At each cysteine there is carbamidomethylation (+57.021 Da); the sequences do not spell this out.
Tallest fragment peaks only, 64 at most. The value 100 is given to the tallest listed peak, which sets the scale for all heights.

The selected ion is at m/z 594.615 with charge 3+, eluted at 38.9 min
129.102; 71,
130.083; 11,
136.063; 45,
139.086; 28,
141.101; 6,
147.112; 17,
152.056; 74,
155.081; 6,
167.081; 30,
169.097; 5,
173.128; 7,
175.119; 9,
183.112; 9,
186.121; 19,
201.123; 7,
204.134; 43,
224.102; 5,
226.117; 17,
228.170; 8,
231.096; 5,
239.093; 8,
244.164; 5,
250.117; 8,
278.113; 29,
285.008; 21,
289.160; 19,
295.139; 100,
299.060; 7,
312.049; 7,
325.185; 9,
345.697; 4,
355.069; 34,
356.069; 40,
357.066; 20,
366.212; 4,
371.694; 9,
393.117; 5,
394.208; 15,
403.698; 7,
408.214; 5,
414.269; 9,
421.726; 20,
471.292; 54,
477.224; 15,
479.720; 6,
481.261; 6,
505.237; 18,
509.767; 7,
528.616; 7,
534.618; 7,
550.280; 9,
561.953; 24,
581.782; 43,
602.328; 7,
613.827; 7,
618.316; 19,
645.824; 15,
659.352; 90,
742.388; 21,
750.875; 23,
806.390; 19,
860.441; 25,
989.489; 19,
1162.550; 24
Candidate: S[Phospho]PQVKPASTM[Oxidation]GMGPLGK (prob. 99%)
Molecular formula: C72H125N20O26PS2
Calculated monoisotopic mass: 1780.8253 Da
Share of listed intensity explained: 54%
Peak annotations:
129.102; 71 "y1-H2O",
130.083; 11 "unknown",
136.063; 45 "unknown",
139.086; 28 "unknown",
141.101; 6 "int PA-CO",
147.112; 17 "y1",
152.056; 74 "unknown",
155.081; 6 "int GP",
167.081; 30 "b2-H3PO4",
169.097; 5 "int PA",
173.128; 7 "unknown",
175.119; 9 "unknown",
183.112; 9 "unknown",
186.121; 19 "unknown",
201.123; 7 "unknown",
204.134; 43 "y2",
224.102; 5 "unknown",
226.117; 17 "int PQ",
228.170; 8 "int VK",
231.096; 5 "unknown",
239.093; 8 "unknown",
244.164; 5 "unknown",
250.117; 8 "unknown",
278.113; 29 "unknown",
285.008; 21 "unknown",
289.160; 19 "unknown",
295.139; 100 "b3-H3PO4",
299.060; 7 "unknown",
312.049; 7 "unknown",
325.185; 9 "int PQV",
345.697; 4 "b7-H3PO4++",
355.069; 34 "unknown",
356.069; 40 "unknown",
357.066; 20 "unknown",
366.212; 4 "unknown",
371.694; 9 "unknown",
393.117; 5 "b3",
394.208; 15 "b4-H3PO4",
403.698; 7 "y8++",
408.214; 5 "unknown",
414.269; 9 "y4",
421.726; 20 "unknown",
471.292; 54 "y5",
477.224; 15 "unknown",
479.720; 6 "b9-H2O++",
481.261; 6 "unknown",
505.237; 18 "unknown",
509.767; 7 "unknown",
528.616; 7 "unknown",
534.618; 7 "unknown",
550.280; 9 "unknown",
561.953; 24 "prec-H3PO4+++",
581.782; 43 "y12++",
602.328; 7 "y6",
613.827; 7 "y13-CH4SO++",
618.316; 19 "unknown",
645.824; 15 "y13++",
659.352; 90 "y7",
742.388; 21 "y8-CH4SO",
750.875; 23 "y15-NH3++",
806.390; 19 "y8",
860.441; 25 "unknown",
989.489; 19 "unknown",
1162.550; 24 "y12"

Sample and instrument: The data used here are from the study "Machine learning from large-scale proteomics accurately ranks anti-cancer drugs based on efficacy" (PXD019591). The sample was taken from Homo sapiens. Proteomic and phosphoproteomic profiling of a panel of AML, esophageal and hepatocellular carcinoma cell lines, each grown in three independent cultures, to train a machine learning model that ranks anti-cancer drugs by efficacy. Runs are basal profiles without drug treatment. Recorded for this sample: material: cancer cell line. Protease for the digest: trypsin. Source instrument: Q Exactive Plus.